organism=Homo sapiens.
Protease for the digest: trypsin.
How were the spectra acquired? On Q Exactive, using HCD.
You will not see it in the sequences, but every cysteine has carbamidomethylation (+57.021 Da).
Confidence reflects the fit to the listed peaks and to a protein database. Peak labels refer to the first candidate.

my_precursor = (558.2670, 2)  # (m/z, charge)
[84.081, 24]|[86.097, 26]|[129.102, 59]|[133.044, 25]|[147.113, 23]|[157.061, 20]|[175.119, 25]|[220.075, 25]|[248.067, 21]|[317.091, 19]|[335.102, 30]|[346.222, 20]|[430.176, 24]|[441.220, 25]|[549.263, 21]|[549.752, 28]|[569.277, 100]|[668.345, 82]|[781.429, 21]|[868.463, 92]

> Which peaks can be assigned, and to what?
Imm-L/I 86.097, a1 133.044, y1 175.119, a2 220.075, b2 248.067, b3-H2O 317.091, b3 335.102, b4-H2O 430.176, y3 441.220, precursor-H2O^2 549.263, precursor-NH3^2 549.752, y4 569.277, y5 668.345, y6 781.429, y7 868.463

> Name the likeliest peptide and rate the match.
CSSLVQHER
Conf.: 0.99

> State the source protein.
Zinc finger protein 90 homolog (ZFP90, Q8TF47), residues 378 to 386.